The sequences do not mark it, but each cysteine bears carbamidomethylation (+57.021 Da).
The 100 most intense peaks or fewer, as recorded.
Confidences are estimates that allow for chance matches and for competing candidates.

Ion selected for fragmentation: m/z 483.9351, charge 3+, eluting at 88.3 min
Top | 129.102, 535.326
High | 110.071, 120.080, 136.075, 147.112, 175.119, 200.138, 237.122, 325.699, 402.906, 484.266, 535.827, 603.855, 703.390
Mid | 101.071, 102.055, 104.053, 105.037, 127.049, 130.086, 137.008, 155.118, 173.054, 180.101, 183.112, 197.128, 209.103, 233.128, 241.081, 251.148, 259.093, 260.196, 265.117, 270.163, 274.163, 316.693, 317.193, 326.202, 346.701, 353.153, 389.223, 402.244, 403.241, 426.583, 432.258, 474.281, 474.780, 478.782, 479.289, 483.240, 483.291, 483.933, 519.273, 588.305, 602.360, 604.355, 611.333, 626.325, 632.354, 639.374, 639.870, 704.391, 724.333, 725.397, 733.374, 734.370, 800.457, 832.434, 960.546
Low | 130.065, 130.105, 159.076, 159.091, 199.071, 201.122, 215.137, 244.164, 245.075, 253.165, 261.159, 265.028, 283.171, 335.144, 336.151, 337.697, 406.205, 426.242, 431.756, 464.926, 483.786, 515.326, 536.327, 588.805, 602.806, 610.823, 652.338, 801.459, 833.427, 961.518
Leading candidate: GDAHLRPTSLVQR - 99%
PTMs: none
Monoisotopic mass: 1448.7848 Da
Error: -0.9 ppm
Share of listed intensity explained: 33%
Backbone bonds with an ion: 10 of 12
Matched peaks: y1 175.119 | y3 402.244 | y4 515.326 | y5 602.360 | y7 800.457 | y8^2+ 478.782 | y9^2+ 535.326 | y10^2+ 603.855 | y10^3+ 402.906 | y11^2+ 639.374 | y11^3+ 426.583 | y12^3+ 464.926 | b2 173.054 | parent^3+ 483.933 | parent^2+ 725.397 | imm Q 101.071 | imm H 110.071 | y10^3+ isotope 403.241 | parent^3+ isotope 484.266 | y9^2+ isotope 535.827 | y9^2+ 2nd isotope 536.327 | y10^2+ isotope 604.355 | y7 isotope 801.459

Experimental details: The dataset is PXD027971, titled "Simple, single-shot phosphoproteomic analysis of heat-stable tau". Species listed for the study: Macaca mulatta and Rattus norvegicus. Sample details: material: dorsolateral prefrontal cortex; time: 25.3 years of age; age group: aged; extract: heat-stable fraction, total lysate (unenriched). Proteolytic enzyme: trypsin. Instrument for these spectra: Q Exactive.